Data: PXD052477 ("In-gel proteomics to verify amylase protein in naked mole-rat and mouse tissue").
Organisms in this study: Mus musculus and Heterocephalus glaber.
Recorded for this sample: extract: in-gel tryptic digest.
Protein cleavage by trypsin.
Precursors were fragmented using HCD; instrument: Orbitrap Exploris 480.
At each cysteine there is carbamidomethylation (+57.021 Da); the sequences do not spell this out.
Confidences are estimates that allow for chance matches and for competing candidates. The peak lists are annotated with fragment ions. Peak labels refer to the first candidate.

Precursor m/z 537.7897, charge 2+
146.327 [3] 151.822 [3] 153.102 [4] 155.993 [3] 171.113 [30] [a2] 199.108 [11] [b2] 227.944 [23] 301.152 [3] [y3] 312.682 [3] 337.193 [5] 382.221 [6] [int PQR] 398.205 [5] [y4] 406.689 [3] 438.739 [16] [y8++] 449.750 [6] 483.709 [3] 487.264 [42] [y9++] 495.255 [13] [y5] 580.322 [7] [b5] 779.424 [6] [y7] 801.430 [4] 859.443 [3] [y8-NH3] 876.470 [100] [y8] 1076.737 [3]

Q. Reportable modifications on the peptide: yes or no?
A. No, none to report.

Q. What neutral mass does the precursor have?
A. 1073.565 Da = 2 × (m/z − 1.00728).

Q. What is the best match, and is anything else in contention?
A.
1. TPPQRPPPQG: very high

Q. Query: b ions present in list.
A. b2 and b5.